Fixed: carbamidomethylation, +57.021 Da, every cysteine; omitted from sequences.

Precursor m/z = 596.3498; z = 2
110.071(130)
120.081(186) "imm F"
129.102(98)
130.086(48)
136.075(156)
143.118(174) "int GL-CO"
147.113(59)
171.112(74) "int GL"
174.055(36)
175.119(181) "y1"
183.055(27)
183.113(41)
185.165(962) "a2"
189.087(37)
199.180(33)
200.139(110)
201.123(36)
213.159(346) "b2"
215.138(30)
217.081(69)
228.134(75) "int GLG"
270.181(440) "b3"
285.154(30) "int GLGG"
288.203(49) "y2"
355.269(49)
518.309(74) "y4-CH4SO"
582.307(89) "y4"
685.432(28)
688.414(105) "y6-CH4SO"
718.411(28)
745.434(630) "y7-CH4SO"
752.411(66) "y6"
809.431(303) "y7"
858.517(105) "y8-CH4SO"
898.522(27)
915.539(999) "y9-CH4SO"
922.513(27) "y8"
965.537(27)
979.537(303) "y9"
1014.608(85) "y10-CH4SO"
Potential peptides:
1. IVGLGGLFM[Oxidation]LR | firm, 99%
Precursor mass error: +0.4 ppm; Measured neutral mass: 1190.685 Da; Stretches of unproven order: I1-V2, G6-L7, F8-M9

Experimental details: Species in the dataset: Spodoptera frugiperda and Trichoplusia ni. Conditions of this sample: strain: Sf21; material: cells; extract: tryptic peptides, high pH reversed-phase prefractionated; method: MaxQuant Andromeda peak list, HCD FTMS. Enzyme: trypsin. Where isotope peaks gave a fragment's charge, it was converted to its singly charged m/z.